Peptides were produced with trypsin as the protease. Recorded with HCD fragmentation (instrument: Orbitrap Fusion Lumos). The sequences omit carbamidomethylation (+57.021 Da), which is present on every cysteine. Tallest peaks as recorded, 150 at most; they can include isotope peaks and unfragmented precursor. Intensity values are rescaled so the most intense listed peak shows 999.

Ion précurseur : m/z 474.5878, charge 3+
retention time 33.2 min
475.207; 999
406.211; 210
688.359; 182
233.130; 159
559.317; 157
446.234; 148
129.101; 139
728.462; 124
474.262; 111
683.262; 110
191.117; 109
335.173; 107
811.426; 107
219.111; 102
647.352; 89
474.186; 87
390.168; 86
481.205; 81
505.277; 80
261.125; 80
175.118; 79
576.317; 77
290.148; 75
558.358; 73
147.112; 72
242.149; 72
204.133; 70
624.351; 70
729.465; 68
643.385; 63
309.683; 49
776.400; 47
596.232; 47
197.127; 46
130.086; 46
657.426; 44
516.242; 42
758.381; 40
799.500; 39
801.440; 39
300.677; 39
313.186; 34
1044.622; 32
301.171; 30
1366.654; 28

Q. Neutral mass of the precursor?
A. Evaluating 3 × (m/z − 1.00728) gives 1420.742 Da.

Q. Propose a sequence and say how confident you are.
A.
1. QKEFIEAAVAMGK (99%)

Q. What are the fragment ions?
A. 129.101 (y_1-H2O), 130.086 (y_1-NH3), 147.112 (y_1), 204.133 (y_2), 242.149 (int AAV), 313.186 (int AAVA), 335.173 (y_3), 406.211 (y_4), 505.277 (y_5), 516.242 (b_4-NH3), 576.317 (y_6), 647.352 (y_7), 758.381 (b_6-NH3), 776.400 (y_8)
Apparently also in the isolation window: FAAVVALQK (2+, m/z 473.79): 219.111 (b_2), 290.148 (b_3), 558.358 (y_5), 559.317 (b_6), 657.426 (y_6), 728.462 (y_7), 799.500 (y_8)